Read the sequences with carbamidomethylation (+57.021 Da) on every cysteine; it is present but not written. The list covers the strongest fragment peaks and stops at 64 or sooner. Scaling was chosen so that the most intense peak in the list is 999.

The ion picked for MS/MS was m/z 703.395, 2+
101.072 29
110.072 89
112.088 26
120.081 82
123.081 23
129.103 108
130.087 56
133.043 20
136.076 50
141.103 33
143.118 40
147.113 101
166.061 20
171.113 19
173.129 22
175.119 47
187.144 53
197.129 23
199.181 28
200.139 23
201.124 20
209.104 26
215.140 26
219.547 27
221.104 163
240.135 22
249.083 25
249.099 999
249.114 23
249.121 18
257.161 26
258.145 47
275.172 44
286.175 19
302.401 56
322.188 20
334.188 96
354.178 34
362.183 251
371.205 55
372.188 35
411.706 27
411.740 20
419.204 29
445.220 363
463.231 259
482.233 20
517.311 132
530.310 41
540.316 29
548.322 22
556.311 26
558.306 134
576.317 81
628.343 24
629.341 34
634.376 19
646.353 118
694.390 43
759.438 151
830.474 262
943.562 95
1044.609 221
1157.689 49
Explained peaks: 147.11: y1 | 275.17: y2 | 517.31: y3 | 646.35: y4 | 759.44: y5 | 830.47: y6 | 943.56: y7 | 1044.61: y8 | 1157.69: y9 | 249.10: b2 | 362.18: b3 | 463.23: b4 | 576.32: b5 | 129.10: y1-H2O | 130.09: y1-NH3 | 257.16: y2-H2O | 258.15: y2-NH3 | 628.34: y4-H2O | 445.22: b4-H2O | 558.31: b5-H2O | 629.34: b6-H2O | 221.10: a2 | 334.19: a3 | 548.32: a5 | 694.39: parent-H2O 2+ | 187.14: internal-IT-CO | 197.13: internal-IT-H2O | 215.14: internal-IT | 286.18: internal-TLA | 354.18: internal-EK(+114.04)-H2O | 371.21: internal-K(+114.04)Q | 372.19: internal-EK(+114.04) | 556.31: internal-ALEK(+114.04) | 101.07: imm. Q | 110.07: imm. H
Interpretation: (-17.03)-QHITLALEK(+114.04)QK
ID confidence: 0.99
Other candidates: none in contention
Mods: cyclisation to pyroglutamate on the N-terminus and a diglycine remnant of ubiquitin on K9
Calculated mass: 1404.7725 Da
Cleavages seen: 9 of 10
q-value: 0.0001
From protein: MICOS complex subunit MIC60 (IMMT, Q16891)
Neutral mass: 1404.775 Da
Residues whose order the peaks leave open: Q1-H2

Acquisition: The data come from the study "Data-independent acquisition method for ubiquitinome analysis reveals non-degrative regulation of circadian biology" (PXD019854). The sample is from Homo sapiens. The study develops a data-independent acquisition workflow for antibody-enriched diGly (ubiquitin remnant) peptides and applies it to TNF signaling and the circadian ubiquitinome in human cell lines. Experimental condition: strain: U2OS; material: cells; treatment: MG132 (proteasome inhibitor); dose: 10 µM; time: 4 h; medium: DMEM with 10% fetal bovine serum; extract: diGly (K-ε-GG) antibody enrichment; fraction: pool P2. Enzyme: trypsin. MS2 spectra: HCD, acquired on Q Exactive.